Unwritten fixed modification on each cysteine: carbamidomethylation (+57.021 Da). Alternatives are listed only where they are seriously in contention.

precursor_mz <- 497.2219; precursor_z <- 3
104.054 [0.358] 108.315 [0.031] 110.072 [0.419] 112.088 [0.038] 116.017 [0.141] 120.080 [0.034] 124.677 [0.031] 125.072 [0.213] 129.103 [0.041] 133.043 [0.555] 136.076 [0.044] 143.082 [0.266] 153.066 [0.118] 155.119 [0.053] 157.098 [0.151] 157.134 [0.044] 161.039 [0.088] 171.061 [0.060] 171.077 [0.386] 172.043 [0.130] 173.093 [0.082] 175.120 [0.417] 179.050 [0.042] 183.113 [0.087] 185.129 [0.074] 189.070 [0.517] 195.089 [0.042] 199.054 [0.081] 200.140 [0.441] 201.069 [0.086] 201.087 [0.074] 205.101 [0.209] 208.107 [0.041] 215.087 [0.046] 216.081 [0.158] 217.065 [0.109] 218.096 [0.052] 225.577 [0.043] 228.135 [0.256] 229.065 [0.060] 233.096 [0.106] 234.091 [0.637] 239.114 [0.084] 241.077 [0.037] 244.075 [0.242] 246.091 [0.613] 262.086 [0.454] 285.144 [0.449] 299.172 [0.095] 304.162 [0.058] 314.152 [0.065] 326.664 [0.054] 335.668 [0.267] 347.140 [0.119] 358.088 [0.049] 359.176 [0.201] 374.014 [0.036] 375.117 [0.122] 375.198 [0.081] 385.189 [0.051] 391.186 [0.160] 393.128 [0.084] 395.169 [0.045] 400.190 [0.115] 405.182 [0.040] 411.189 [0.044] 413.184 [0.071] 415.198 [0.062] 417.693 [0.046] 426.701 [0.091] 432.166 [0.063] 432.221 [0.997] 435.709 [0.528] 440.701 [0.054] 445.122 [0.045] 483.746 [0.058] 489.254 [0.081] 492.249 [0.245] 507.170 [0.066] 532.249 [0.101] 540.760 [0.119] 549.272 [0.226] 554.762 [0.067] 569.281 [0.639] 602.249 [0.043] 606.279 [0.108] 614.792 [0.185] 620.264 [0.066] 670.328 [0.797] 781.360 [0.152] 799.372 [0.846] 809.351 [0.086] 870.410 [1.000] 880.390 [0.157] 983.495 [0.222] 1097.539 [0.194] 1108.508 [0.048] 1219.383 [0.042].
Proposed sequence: CTMNLAETHGAER, 99%
Mods: only the fixed ones
Elemental formula: C58H96N20O22S2
Monoisotopic mass: 1488.6449 Da
Explained intensity: 76%
Backbone bonds with an ion: 11 of 12
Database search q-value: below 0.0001
Measured neutral mass: 1488.644 Da
Residues the ladder does not order: C1-T2
Interpreted peaks: 104.054 -> immonium M, 110.072 -> immonium H, 112.088 -> immonium R-17, 133.043 -> a1, 157.134 -> int(LA-28), 173.093 -> int(AE-28), 175.120 -> y1, 185.129 -> int(LA), 195.089 -> int(HG), 200.140 -> int(NL-28), 201.087 -> int(AE), 205.101 -> int(TM-28), 215.087 -> int(TM-18), 218.096 -> int(MN-28), 228.135 -> int(NL), 233.096 -> int(TM), 234.091 -> a2, 239.114 -> int(TH), 244.075 -> b2-18, 246.091 -> int(MN), 262.086 -> b2, 285.144 -> y5^2, 299.172 -> int(NLA), 304.162 -> y2, 326.664 -> y6-18^2, 335.668 -> y6^2, 347.140 -> int(TMN), 359.176 -> int(MNL), 375.117 -> b3-18, 375.198 -> y3, 391.186 -> y7-18^2, 393.128 -> b3, 395.169 -> int(HGAE), 400.190 -> y7^2, 415.198 -> y4-17, 426.701 -> y8-18^2, 432.221 -> y4, 435.709 -> y8^2, 492.249 -> y9^2, 507.170 -> b4, 540.760 -> y10-17^2, 549.272 -> y10^2, 569.281 -> y5, 602.249 -> b5-18, 606.279 -> y11-17^2, 614.792 -> y11^2, 670.328 -> y6, 781.360 -> y7-18, 799.372 -> y7, 870.410 -> y8, 983.495 -> y9, 1097.539 -> y10

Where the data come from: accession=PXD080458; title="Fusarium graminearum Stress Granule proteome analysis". Source species: Fusarium graminearum. enzyme=trypsin. The experiment used Q Exactive as its mass spectrometer.